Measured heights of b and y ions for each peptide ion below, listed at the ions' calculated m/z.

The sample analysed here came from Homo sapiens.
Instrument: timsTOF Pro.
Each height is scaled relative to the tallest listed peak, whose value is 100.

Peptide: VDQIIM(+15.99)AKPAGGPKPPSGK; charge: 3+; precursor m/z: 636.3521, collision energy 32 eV
x = 215.103, rel = 24, ion = b2
x = 343.161, rel = 45, ion = b3
x = 388.219, rel = 27, ion = y4
x = 412.735, rel = 35, ion = y9^2
x = 456.245, rel = 27, ion = b4
x = 458.252, rel = 17, ion = b8^2
x = 485.272, rel = 100, ion = y5
x = 496.780, rel = 36, ion = y11^2
x = 560.827, rel = 18, ion = y12^2
x = 569.329, rel = 28, ion = b5
x = 596.346, rel = 20, ion = y13^2
x = 613.367, rel = 16, ion = y6
x = 669.864, rel = 59, ion = y14^2
x = 710.420, rel = 15, ion = y7
x = 716.365, rel = 10, ion = b6
x = 726.406, rel = 22, ion = y15^2
x = 760.419, rel = 21, ion = b15^2
x = 767.441, rel = 16, ion = y8
x = 782.948, rel = 29, ion = y16^2
x = 787.402, rel = 18, ion = b7
x = 824.462, rel = 31, ion = y9
x = 846.977, rel = 18, ion = y17^2
x = 895.500, rel = 10, ion = y10
x = 904.490, rel = 24, ion = y18^2
x = 992.552, rel = 33, ion = y11
x = 1191.684, rel = 13, ion = y13

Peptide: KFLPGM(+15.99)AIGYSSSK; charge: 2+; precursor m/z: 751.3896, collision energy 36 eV
x = 234.145, rel = 58, ion = y2
x = 321.177, rel = 28, ion = y3
x = 389.255, rel = 100, ion = b3
x = 408.209, rel = 44, ion = y4
x = 486.307, rel = 63, ion = b4
x = 543.329, rel = 48, ion = b5
x = 571.272, rel = 62, ion = y5
x = 628.294, rel = 70, ion = y6
x = 690.364, rel = 21, ion = b6
x = 741.378, rel = 40, ion = y7
x = 761.401, rel = 19, ion = b7
x = 812.415, rel = 32, ion = y8
x = 874.486, rel = 44, ion = b8
x = 931.507, rel = 16, ion = b9
x = 959.450, rel = 23, ion = y9
x = 1016.472, rel = 33, ion = y10
x = 1094.570, rel = 21, ion = b10
x = 1113.525, rel = 42, ion = y11
x = 1226.609, rel = 36, ion = y12
x = 1373.677, rel = 17, ion = y13

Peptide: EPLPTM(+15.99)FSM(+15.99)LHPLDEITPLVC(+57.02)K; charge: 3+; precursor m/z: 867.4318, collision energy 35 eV
x = 227.103, rel = 33, ion = b2
x = 307.143, rel = 54, ion = y2
x = 340.187, rel = 24, ion = b3
x = 406.212, rel = 33, ion = y3
x = 437.239, rel = 58, ion = b4
x = 519.296, rel = 32, ion = y4
x = 538.287, rel = 14, ion = b5
x = 616.349, rel = 52, ion = y5
x = 642.847, rel = 18, ion = y11^2
x = 658.804, rel = 100, ion = b11^2
x = 711.376, rel = 43, ion = y12^2
x = 717.396, rel = 32, ion = y6
x = 767.919, rel = 45, ion = y13^2
x = 821.386, rel = 25, ion = b14^2
x = 830.480, rel = 27, ion = y7
x = 832.391, rel = 24, ion = b7
x = 841.436, rel = 34, ion = y14^2
x = 884.952, rel = 45, ion = y15^2
x = 885.907, rel = 71, ion = b15^2
x = 919.423, rel = 8, ion = b8
x = 958.486, rel = 42, ion = y16^2
x = 959.523, rel = 17, ion = y8
x = 992.973, rel = 45, ion = b17^2
x = 1032.004, rel = 51, ion = y17^2
x = 1041.500, rel = 35, ion = b18^2
x = 1074.550, rel = 38, ion = y9
x = 1082.528, rel = 49, ion = y18^2
x = 1131.054, rel = 81, ion = y19^2
x = 1147.576, rel = 38, ion = b20^2
x = 1179.542, rel = 39, ion = b10
x = 1187.596, rel = 50, ion = y20^2
x = 1187.634, rel = 30, ion = y10
x = 1227.591, rel = 20, ion = b21^2
x = 1316.601, rel = 7, ion = b11

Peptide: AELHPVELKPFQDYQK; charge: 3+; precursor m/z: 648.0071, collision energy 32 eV
x = 275.171, rel = 29, ion = y2
x = 314.171, rel = 23, ion = b3
x = 324.179, rel = 33, ion = b6^2
x = 438.235, rel = 33, ion = y3
x = 451.230, rel = 100, ion = b4
x = 463.224, rel = 73, ion = y7^2
x = 509.290, rel = 29, ion = b9^2
x = 527.272, rel = 34, ion = y8^2
x = 553.262, rel = 33, ion = y4
x = 557.816, rel = 44, ion = b10^2
x = 583.814, rel = 48, ion = y9^2
x = 647.351, rel = 42, ion = b6
x = 648.335, rel = 77, ion = y10^2
x = 681.320, rel = 63, ion = y5
x = 695.380, rel = 51, ion = b12^2
x = 746.396, rel = 93, ion = y12^2
x = 752.893, rel = 33, ion = b13^2
x = 776.394, rel = 72, ion = b7
x = 814.925, rel = 37, ion = y13^2
x = 828.389, rel = 36, ion = y6
x = 834.425, rel = 46, ion = b14^2
x = 871.467, rel = 17, ion = y14^2
x = 889.478, rel = 69, ion = b8
x = 898.454, rel = 40, ion = b15^2
x = 925.441, rel = 71, ion = y7
x = 1017.573, rel = 19, ion = b9
x = 1053.536, rel = 28, ion = y8
x = 1166.620, rel = 23, ion = y9
x = 1295.663, rel = 7, ion = y10

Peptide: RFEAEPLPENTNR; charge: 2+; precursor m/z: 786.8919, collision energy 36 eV
x = 433.219, rel = 36, ion = b3
x = 504.257, rel = 30, ion = b4
x = 633.295, rel = 43, ion = y5
x = 633.299, rel = 71, ion = b5
x = 730.348, rel = 100, ion = y6
x = 730.352, rel = 44, ion = b6
x = 843.432, rel = 31, ion = y7
x = 843.436, rel = 51, ion = b7

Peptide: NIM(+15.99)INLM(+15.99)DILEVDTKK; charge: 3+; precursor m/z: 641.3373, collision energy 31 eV
x = 375.170, rel = 34, ion = b3
x = 376.255, rel = 34, ion = y3
x = 491.282, rel = 100, ion = y4
x = 590.351, rel = 55, ion = y5
x = 719.393, rel = 71, ion = y6
x = 832.477, rel = 68, ion = y7
x = 847.939, rel = 61, ion = y14^2
x = 862.416, rel = 60, ion = b7
x = 977.443, rel = 65, ion = b8
x = 1090.527, rel = 88, ion = b9

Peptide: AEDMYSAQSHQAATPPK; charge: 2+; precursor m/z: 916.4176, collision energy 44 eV
x = 244.166, rel = 47, ion = y2
x = 316.114, rel = 37, ion = b3
x = 341.218, rel = 100, ion = y3
x = 442.266, rel = 30, ion = y4
x = 447.154, rel = 27, ion = b4
x = 513.303, rel = 24, ion = y5
x = 584.340, rel = 36, ion = y6
x = 610.218, rel = 21, ion = b5
x = 697.250, rel = 7, ion = b6
x = 712.399, rel = 25, ion = y7
x = 768.287, rel = 31, ion = b7
x = 849.458, rel = 13, ion = y8
x = 896.345, rel = 31, ion = b8
x = 936.490, rel = 54, ion = y9
x = 1064.548, rel = 19, ion = y10
x = 1135.585, rel = 27, ion = y11
x = 1222.617, rel = 11, ion = y12
x = 1248.495, rel = 5, ion = b11
x = 1319.532, rel = 23, ion = b12
x = 1385.681, rel = 21, ion = y13
x = 1390.569, rel = 24, ion = b13
x = 1491.617, rel = 21, ion = b14

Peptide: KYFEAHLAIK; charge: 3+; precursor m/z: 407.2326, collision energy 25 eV
x = 260.197, rel = 23, ion = y2
x = 291.192, rel = 25, ion = y5^2
x = 326.711, rel = 51, ion = y6^2
x = 331.234, rel = 37, ion = y3
x = 388.690, rel = 28, ion = b6^2
x = 391.232, rel = 23, ion = y7^2
x = 439.234, rel = 32, ion = b3
x = 444.318, rel = 68, ion = y4
x = 445.232, rel = 33, ion = b7^2
x = 464.766, rel = 45, ion = y8^2
x = 546.298, rel = 11, ion = y9^2
x = 568.277, rel = 5, ion = b4
x = 581.377, rel = 100, ion = y5
x = 639.314, rel = 32, ion = b5
x = 652.414, rel = 12, ion = y6
x = 776.373, rel = 35, ion = b6
x = 781.457, rel = 56, ion = y7
x = 928.525, rel = 5, ion = y8